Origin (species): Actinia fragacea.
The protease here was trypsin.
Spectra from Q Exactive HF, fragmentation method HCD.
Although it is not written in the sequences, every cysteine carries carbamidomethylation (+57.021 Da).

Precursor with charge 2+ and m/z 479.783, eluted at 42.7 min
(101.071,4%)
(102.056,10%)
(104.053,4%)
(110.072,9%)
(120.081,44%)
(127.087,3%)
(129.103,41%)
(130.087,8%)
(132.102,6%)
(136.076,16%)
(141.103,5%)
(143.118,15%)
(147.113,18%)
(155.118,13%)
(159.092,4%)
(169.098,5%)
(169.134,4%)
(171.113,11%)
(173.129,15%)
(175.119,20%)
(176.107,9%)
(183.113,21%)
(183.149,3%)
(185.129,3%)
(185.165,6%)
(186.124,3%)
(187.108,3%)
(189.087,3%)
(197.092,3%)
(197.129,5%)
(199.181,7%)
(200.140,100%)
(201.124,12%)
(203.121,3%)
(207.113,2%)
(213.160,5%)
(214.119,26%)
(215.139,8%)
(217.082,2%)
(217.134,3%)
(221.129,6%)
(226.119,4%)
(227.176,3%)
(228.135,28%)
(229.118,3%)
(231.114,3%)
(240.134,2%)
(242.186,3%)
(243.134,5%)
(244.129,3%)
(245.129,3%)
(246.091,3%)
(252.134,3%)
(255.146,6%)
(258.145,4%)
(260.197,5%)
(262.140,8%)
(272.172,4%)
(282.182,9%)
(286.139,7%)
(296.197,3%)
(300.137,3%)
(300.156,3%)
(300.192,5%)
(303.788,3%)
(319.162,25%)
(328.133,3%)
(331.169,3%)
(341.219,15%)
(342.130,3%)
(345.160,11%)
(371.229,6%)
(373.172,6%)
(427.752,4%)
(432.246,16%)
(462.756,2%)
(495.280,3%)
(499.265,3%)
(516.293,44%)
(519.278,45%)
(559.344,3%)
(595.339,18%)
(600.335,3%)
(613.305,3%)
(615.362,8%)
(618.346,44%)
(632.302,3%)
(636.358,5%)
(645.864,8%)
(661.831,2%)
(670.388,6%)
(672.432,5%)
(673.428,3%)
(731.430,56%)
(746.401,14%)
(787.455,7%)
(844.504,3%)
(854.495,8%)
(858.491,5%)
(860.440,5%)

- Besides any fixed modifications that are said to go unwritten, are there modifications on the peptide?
  None.

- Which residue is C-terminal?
  It is lysine (K).

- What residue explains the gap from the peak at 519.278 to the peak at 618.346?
  Observed 99.068, residue mass 99.068, matched to valine (V).

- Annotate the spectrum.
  [(147.113, "y1"), (262.140, "y2"), (319.162, "y3"), (432.246, "y4"), (519.278, "y5"), (618.346, "y6"), (731.430, "y7"), (228.135, "b2"), (341.219, "b3"), (129.103, "y1-H2O"), (130.087, "y1-NH3"), (244.129, "y2-H2O"), (600.335, "y6-H2O"), (200.140, "a2"), (240.134, "internal SLG-H2O"), (258.145, "internal SLG"), (282.182, "internal LVS-H2O"), (286.139, "internal LGD"), (300.192, "internal LVS"), (373.172, "internal SLGD")]

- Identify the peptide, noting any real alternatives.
  NLLVSLGDK, very high, 99%

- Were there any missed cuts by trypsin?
  None were missed.